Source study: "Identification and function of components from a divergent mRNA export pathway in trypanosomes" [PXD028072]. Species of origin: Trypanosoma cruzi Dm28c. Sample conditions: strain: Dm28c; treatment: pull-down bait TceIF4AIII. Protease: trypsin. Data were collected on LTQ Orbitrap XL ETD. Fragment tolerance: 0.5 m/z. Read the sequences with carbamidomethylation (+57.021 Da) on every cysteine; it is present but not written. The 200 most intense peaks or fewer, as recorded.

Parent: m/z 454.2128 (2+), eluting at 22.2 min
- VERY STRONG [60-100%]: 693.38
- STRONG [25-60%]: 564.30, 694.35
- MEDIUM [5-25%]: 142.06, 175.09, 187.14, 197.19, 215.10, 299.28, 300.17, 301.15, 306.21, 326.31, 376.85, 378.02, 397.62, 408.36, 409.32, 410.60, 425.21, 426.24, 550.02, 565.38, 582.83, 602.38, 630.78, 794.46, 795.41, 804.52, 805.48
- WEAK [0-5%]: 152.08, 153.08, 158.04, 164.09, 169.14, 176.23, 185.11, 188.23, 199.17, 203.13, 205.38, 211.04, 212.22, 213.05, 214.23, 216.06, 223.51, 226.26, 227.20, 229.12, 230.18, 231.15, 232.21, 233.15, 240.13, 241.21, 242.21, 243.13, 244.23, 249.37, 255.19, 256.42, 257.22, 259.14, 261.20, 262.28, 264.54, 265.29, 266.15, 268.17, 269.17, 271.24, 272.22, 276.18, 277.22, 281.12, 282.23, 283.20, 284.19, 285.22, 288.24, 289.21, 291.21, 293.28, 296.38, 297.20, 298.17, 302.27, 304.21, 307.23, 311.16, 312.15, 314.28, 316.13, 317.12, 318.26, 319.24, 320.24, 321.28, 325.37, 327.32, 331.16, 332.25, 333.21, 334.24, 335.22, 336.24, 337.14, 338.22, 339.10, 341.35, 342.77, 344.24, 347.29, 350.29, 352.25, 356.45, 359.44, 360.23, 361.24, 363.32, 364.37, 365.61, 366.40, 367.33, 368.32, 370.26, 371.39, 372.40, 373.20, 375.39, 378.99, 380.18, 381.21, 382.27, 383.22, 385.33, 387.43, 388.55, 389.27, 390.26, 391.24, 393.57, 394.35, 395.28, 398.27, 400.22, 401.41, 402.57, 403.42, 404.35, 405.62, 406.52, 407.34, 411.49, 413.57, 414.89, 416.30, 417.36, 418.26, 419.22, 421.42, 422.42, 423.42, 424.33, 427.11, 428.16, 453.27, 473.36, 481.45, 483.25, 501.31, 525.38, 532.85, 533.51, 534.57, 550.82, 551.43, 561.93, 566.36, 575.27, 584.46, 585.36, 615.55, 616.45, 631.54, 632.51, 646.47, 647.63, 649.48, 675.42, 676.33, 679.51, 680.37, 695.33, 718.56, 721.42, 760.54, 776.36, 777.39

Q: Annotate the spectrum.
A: y1 175.09, a2 187.14, b2-H2O 197.19, b2 215.10, y2 306.21, b3-H2O 326.31, b3 344.24, b4 473.36, y4 564.30, y4 iso1 565.38, b5 602.38, y5 693.38, y5 iso1 694.35, y6 794.46, y6 iso1 795.41

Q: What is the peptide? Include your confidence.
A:
1) LTEEEMR [probable, 95%]